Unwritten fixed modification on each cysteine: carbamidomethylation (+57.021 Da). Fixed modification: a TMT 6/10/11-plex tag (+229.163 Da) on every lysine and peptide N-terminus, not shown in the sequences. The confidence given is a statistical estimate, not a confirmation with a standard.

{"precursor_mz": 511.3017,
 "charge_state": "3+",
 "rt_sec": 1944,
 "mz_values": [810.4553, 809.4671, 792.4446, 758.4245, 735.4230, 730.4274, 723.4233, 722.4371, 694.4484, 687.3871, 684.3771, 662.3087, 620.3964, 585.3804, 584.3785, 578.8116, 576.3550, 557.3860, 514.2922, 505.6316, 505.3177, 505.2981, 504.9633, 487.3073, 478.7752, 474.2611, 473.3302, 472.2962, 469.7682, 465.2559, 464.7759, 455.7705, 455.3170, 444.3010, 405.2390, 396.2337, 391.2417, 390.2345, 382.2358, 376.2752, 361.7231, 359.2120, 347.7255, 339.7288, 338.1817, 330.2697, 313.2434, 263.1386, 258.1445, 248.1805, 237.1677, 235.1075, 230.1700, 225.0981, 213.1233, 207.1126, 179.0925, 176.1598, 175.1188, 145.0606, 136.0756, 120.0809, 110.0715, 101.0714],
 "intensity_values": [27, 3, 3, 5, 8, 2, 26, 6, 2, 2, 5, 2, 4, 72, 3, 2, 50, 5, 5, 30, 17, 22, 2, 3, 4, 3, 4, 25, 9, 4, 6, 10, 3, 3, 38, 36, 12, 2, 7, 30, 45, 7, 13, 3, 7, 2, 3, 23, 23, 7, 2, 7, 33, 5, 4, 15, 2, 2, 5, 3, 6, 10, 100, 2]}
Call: EILHSFAEK (confidence 0.99)
Mods: only the fixed ones
Molecular formula: C65[13C]8H116N14[15N]2O19
Calculated mass: 1530.8812 Da
Precursor mass error: +1.4 ppm
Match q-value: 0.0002
Precursor neutral mass: 1530.883 Da
Residues whose order the peaks leave open: none
Peak assignments: 110.0715 Imm-H | 120.0809 Imm-F | 207.1126 int. SF-CO | 225.0981 int. HS | 230.1700 intact tag | 235.1075 int. SF | 338.1817 int. LHS | 359.2120 b1 | 361.7231 b4^2+ | 376.2752 y1 | 396.2337 b5-H2O^2+ | 405.2390 b5^2+ | 444.3010 a2 | 465.2559 y6-H2O^2+ | 469.7682 b6-H2O^2+ | 472.2962 b2 | 474.2611 y6^2+ | 478.7752 b6^2+ | 487.3073 y2-H2O | 505.2981 precursor-H2O^3+ | 505.3177 y2 | 505.6316 precursor-H2O^3+ M+1 | 514.2922 b7^2+ | 557.3860 a3 | 576.3550 y3 | 578.8116 b8^2+ | 585.3804 b3 | 694.4484 a4 | 722.4371 b4 | 723.4233 y4 | 792.4446 y5-H2O | 809.4671 b5 | 810.4553 y5

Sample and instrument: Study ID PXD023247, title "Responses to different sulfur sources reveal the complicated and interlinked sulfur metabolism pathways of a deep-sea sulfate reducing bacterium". The biological source of the sample is Oceanidesulfovibrio marinus. Sample details: run type: fraction series; strain: CS1; material: cells. Digested with trypsin. The instrument in this experiment was Q Exactive Plus; ions were fragmented by HCD.